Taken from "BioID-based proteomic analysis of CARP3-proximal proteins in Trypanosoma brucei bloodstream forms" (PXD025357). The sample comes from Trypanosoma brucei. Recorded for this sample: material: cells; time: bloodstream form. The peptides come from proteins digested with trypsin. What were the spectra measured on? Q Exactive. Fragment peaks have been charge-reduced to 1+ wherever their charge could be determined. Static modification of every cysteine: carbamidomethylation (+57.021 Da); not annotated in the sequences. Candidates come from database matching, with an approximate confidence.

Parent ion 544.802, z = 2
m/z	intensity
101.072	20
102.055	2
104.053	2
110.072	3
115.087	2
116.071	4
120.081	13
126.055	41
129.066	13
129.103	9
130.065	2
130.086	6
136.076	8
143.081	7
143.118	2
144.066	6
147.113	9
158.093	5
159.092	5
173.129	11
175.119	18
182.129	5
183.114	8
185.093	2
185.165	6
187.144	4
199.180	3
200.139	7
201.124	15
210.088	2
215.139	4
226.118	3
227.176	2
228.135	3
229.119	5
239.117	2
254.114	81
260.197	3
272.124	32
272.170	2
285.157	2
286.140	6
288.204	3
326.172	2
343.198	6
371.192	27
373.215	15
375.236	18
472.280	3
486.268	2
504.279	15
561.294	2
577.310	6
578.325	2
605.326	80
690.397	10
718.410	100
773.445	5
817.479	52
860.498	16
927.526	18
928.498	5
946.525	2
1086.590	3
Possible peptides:
1) (+42.01)-TQVITESLR (prob. 99%)
Chemical formula: C46H81N13O17
Calculated monoisotopic mass: 1087.5873 Da
Cleavages seen: 8 of 8
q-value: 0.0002
Source protein: C3H1-type domain-containing protein (Tb09.211.1130, Q38E42)
Position in protein: 2-10
Protein's organism: Trypanosoma brucei
Order not fixed by the main ion series: none
Annotation: 175.119 -> y1; 288.204 -> y2; 375.236 -> y3; 504.279 -> y4; 605.326 -> y5; 718.410 -> y6; 817.479 -> y7; 144.066 -> b1; 272.124 -> b2; 371.192 -> b3; 158.093 -> y1-NH3; 486.268 -> y4-H2O; 927.526 -> y8-H2O; 254.114 -> b2-H2O; 116.071 -> a1; 343.198 -> a3; 173.129 -> SL-CO internal; 183.114 -> SL-H2O internal; 187.144 -> IT-CO internal; 200.139 -> QV-CO internal; 201.124 -> SL internal; 215.139 -> IT internal; 228.135 -> QV internal; 101.072 -> imm(Q); 102.055 -> imm(E)